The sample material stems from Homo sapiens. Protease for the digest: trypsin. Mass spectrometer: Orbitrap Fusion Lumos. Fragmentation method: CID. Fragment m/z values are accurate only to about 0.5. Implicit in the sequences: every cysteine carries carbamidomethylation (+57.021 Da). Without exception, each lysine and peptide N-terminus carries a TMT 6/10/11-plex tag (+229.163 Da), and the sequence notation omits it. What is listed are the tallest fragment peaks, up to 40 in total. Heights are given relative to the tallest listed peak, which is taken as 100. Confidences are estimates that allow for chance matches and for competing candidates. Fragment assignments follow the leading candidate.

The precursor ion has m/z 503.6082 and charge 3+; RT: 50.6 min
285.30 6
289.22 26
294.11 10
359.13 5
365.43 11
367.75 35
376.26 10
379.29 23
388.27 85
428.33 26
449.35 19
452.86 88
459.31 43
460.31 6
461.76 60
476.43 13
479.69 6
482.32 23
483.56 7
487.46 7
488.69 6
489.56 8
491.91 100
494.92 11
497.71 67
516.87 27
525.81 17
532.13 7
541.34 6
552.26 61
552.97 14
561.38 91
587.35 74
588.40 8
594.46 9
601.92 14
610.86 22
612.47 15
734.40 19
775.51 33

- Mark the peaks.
  y(5)-H2O²⁺ 285.30
y(2) 289.22
y(5)²⁺ 294.11
y(6)²⁺ 367.75
b(5)-H2O²⁺ 379.29
y(3) 388.27
b(2) 428.33
y(7)²⁺ 449.35
b(6)-H2O²⁺ 452.86
y(4) 459.31
y(4) M+1 460.31
b(6)²⁺ 461.76
prec-H2O³⁺ 497.71
b(7)-H2O²⁺ 516.87
b(7)²⁺ 525.81
y(9)²⁺ 541.34
b(8)²⁺ 561.38
y(5) 587.35
y(5) M+1 588.40
b(4)-H2O 594.46
b(9)-H2O²⁺ 601.92
b(9)²⁺ 610.86
b(4) 612.47
y(6) 734.40
b(5) 775.51

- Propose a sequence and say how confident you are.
    VVPSYM[+15.9949]QAVNR (0.99)

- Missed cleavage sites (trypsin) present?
  It has none.

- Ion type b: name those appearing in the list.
  b2, b4, b5, b6, b7, b8 and b9.

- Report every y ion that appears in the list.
  y2, y3, y4, y5, y6, y7 and y9.

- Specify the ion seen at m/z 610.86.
  The identity of the m/z 610.86 peak is b(9)²⁺: the first 9 residues (VVPSYMQAV), charge 2+.